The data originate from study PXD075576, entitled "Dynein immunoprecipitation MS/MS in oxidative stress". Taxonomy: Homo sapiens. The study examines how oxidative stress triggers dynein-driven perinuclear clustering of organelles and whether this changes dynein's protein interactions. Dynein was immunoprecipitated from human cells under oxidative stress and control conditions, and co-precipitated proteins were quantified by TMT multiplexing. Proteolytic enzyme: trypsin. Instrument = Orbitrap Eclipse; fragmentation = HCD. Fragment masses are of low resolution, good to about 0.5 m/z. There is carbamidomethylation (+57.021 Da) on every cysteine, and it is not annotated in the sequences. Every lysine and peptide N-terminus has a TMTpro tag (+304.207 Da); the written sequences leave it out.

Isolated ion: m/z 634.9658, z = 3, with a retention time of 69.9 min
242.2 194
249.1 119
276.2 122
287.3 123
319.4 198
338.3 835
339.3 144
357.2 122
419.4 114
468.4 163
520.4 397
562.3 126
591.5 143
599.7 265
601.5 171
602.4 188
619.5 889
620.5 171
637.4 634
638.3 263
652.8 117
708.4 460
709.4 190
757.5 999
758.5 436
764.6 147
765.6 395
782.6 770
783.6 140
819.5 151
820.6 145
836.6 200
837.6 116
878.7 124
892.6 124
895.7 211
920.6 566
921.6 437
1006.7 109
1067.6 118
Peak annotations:
319.4,y5 2+
338.3,y2
468.4,b1
637.4,y5
638.3,y5 isotope
708.4,y6
709.4,y6 isotope
757.5,b4
758.5,b4 isotope
819.5,y7-NH3
836.6,y7
837.6,y7 isotope
920.6,b5
1067.6,b6
First choice: YSSDYFQAPSDYR
Probability: 99%
Modifications: only the fixed ones
Precursor error: -0.0 ppm
Matched intensity: 47%
Bonds covered: 7 of 12
Precursor neutral mass: 1901.876 Da
Order not shown by the fragments: S2-D4, P9-D11, Y12-R13